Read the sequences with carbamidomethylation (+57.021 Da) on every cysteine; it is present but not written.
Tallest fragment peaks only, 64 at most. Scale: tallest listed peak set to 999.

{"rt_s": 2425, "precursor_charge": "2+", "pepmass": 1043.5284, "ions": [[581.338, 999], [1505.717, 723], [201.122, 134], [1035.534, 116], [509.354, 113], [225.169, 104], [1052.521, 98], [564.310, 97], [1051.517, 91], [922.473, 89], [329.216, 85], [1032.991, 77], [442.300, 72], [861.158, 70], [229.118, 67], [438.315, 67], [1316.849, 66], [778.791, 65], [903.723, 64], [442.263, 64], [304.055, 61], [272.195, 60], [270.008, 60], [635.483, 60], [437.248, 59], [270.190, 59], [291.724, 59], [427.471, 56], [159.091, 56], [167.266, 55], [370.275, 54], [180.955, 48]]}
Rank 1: RLPVDPEIDETEVFWGR(+28.03)
Probability: 35%
Labelled peaks:
922.473: y7
1051.517: y8
1505.717: y12
270.190: b2
581.338: b5
1035.534: b9
564.310: b5-NH3
201.122: int ID-CO
229.118: int ID
159.091: immonium W
1052.521: y8 13C

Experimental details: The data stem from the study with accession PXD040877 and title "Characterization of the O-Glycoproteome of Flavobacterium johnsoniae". This sample is of Flavobacterium johnsoniae UW101 origin. The sample: strain: UW101; material: soluble fraction; extract: SDS-PAGE gel bands, trypsin digest. The enzyme used for digestion was trypsin. MS/MS acquired on Orbitrap Fusion Lumos.